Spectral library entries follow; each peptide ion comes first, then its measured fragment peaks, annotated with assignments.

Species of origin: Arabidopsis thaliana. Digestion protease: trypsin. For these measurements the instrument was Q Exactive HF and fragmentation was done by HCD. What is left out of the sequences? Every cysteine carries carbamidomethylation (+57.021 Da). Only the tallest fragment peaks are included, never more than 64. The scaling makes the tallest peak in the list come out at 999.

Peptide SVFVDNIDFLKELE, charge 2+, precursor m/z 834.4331
[147.113,86] | [148.060,265] (y1) | [159.093,142] | [159.113,999] (a2) | [175.119,93]
[183.149,174] | [187.108,804] (b2) | [187.144,136] | [197.128,93] | [200.139,108] (int NI-CO)
[203.103,165] | [211.144,114] | [215.139,109] | [219.149,521] (int VF-CO) | [226.119,162]
[228.134,99] (int NI) | [230.077,89] (int DN) | [240.134,100] | [242.186,127] (int LK) | [244.166,140]
[247.144,260] (int VF) | [261.142,157] (y2) | [263.103,145] (int DF) | [289.155,223] | [334.176,777] (b3)
[343.162,91] (int DNI) | [362.172,209] (int FVD) | [371.230,136] (int LKE) | [376.187,171] (int IDF) | [458.187,97] (int DNID)
[476.213,94] (int FVDN) | [500.275,86] (y4-H2O) | [518.283,659] (y4) | [530.331,112] | [589.301,94]
[605.259,138] | [631.372,256] (y5) | [633.326,207] | [643.420,97] | [645.286,90] (b6-NH3)
[704.311,88] | [718.338,156] | [746.408,217] | [775.397,98] (b7) | [778.438,170] (y6)
[844.460,106] | [860.453,104] | [889.517,212] | [890.532,97] | [893.460,338] (y7)
[898.540,106] | [957.468,94] | [975.478,320] | [1006.541,126] (y8) | [1025.619,105]
[1074.548,149] | [1088.561,156] | [1120.589,140] (y9) | [1160.612,147] | [1221.615,220]
[1235.616,315] (y10) | [1334.690,220] (y11) | [1407.717,172] (b12) | [1481.751,140] (y12)
P(correct): 99%

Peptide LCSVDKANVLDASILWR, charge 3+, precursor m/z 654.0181
[143.118,132] | [147.113,107] | [157.134,108] | [159.091,249] (imm. W) | [175.119,326] (y1)
[177.102,107] | [185.165,585] | [187.086,209] | [187.144,536] | [200.139,184]
[205.097,144] | [213.160,630] | [215.139,118] | [226.119,332] | [228.135,105]
[234.124,125] | [244.129,114] | [246.125,525] (a2) | [257.095,124] | [274.120,659] (b2)
[276.135,143] | [283.141,135] | [312.228,252] | [318.178,103] | [361.199,118] (y2)
[388.161,158] | [474.287,225] (y3) | [491.812,93] | [498.340,117] | [501.257,129]
[542.269,122] | [545.304,262] | [587.370,144] (y4) | [611.425,143] | [670.325,110]
[674.400,378] (y5) | [692.374,336] | [693.389,146] | [714.377,109] | [745.437,523] (y6)
[766.888,229] | [767.389,454] | [769.397,242] | [806.416,534] | [843.965,143] (y15²⁺)
[860.462,999] (y7) | [868.464,185] | [888.423,182] (b8) | [919.500,304] | [924.477,110]
[973.548,559] (y8) | [987.491,174] (b9) | [1016.517,105] | [1031.527,125] | [1032.531,143]
[1033.542,710] | [1072.616,112] (y9) | [1091.573,339] | [1102.563,107] | [1103.564,136]
[1186.659,222] (y10) | [1257.698,201] (y11) | [1307.655,149] | [1308.657,204]
P(correct): 99%

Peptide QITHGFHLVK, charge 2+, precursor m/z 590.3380
[143.118,303] | [147.113,912] (y1) | [169.061,180] | [171.113,197] | [175.119,507]
[185.165,411] | [186.087,306] | [196.145,511] | [197.128,476] | [214.155,894] (a2)
[224.139,199] (b2-H2O) | [226.119,221] | [234.145,356] | [242.150,189] (b2) | [246.181,619] (y2)
[251.151,177] (int HL) | [297.119,249] | [314.145,196] | [322.189,232] | [342.157,205] (int HGF)
[359.265,194] (y3) | [388.205,354] | [388.697,505] | [397.203,244] | [398.718,204]
[402.201,649] (b7-H2O²⁺) | [402.695,729] (b7-NH3²⁺) | [411.202,481] (b7²⁺) | [419.241,287] (y7²⁺) | [444.746,197]
[445.239,222] | [452.710,184] | [455.242,220] (int GFHL) | [458.744,352] (b8-H2O²⁺) | [459.239,416] (b8-NH3²⁺)
[461.718,195] | [469.766,253] (y8²⁺) | [496.326,204] (y4) | [535.247,164] | [545.279,461]
[554.313,192] | [572.329,193] | [580.257,226] | [581.334,630] (parent-H2O²⁺) | [581.827,999] (parent-NH3²⁺)
[600.348,618] | [666.336,189] (b6-H2O) | [667.320,323] (b6-NH3) | [673.338,310] | [693.348,281]
[699.393,223] | [700.415,679] (y6) | [776.387,329] | [792.415,250] | [796.433,369]
[803.395,359] (b7-H2O) | [804.380,818] (b7-NH3) | [821.406,361] (b7) | [837.476,420] (y7) | [858.425,203]
[865.490,195] | [889.471,191] | [917.462,280] (b8-NH3) | [938.520,952] (y8)
P(correct): 99%

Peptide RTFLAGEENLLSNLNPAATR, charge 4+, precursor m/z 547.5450
[143.118,73] | [147.113,62] | [171.113,39] | [173.128,52] (int LS-CO) | [175.119,81] (y1)
[183.112,49] (int LS-H2O) | [186.089,82] | [187.071,82] (int GE) | [199.180,34] | [200.139,107] (int NL-CO)
[201.123,39] (int LS) | [202.083,84] (int SN) | [228.135,105] (int NL) | [244.092,47] (int EN) | [249.123,389] (int TF)
[258.151,243] (y5²⁺) | [260.196,42] | [277.118,291] | [298.144,77] | [298.213,38]
[315.168,75] (y6²⁺) | [347.203,131] (y3) | [348.156,99] | [359.266,38] | [376.223,40]
[405.225,93] (b3) | [418.241,140] (y4) | [447.261,36] | [461.277,49] | [490.315,65] (a4)
[497.285,36] (y5-H2O) | [498.268,57] (y5-NH3) | [509.753,36] (b9²⁺) | [515.293,999] (y5) | [518.308,235] (b4)
[522.328,64] | [542.279,55] | [560.346,67] | [566.294,116] (b10²⁺) | [571.296,37]
[589.345,244] (b5) | [627.318,35] | [629.337,249] (y6) | [635.414,138] | [640.308,66]
[646.367,226] (b6) | [671.338,43] | [721.375,35] | [735.386,133] | [742.419,83] (y7)
[747.410,62] (a7) | [748.505,99] | [775.410,252] (b7) | [819.535,497] | [856.463,66] (y8)
[904.450,167] (b8) | [926.475,36] (y9-NH3) | [930.561,34] | [943.495,155] (y9) | [948.575,154]
[990.495,35] (a9) | [1018.496,298] (b9) | [1103.585,45] (a10) | [1131.580,132] (b10)
P(correct): 99%

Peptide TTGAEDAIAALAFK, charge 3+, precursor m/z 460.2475
[143.082,51] (int AA) | [147.113,224] (y1) | [157.098,49] | [157.134,93] (int AI-CO) | [159.076,53] (int TG)
[175.106,97] (a2) | [183.149,38] | [185.093,47] (b2-H2O) | [185.129,137] (int AI) | [191.118,36]
[197.165,44] | [203.103,73] (b2) | [207.112,37] | [211.144,45] | [226.155,77]
[230.112,43] (int TGA) | [242.114,41] (b3-H2O) | [242.150,83] | [244.166,451] | [256.166,321] (int AIA)
[276.135,67] | [276.171,46] (y2-H2O) | [294.181,372] (y2) | [299.208,40] | [316.113,58] (int AED)
[327.203,153] (int AIAA) | [331.161,60] (b4) | [357.251,41] | [359.157,63] (int TGAE) | [365.219,304] (y3)
[373.135,67] (int GAED) | [389.217,96] | [421.207,50] | [428.177,46] | [442.188,47]
[446.278,41] | [456.172,45] | [474.183,57] | [474.264,45] | [478.302,271] (y4)
[492.283,57] | [499.215,38] | [504.318,67] | [520.276,171] | [527.210,47]
[529.310,74] | [539.208,90] | [549.340,350] (y5) | [557.219,141] (b6-H2O) | [575.231,161] (b6)
[581.378,52] | [605.365,80] | [610.245,187] | [615.349,80] | [620.377,999] (y6)
[628.257,225] (b7-H2O) | [632.380,82] | [633.362,218] | [646.268,186] (b7) | [680.445,50]
[733.461,125] (y7) | [745.463,62] | [746.453,52] | [919.524,34] (y9)
P(correct): 99%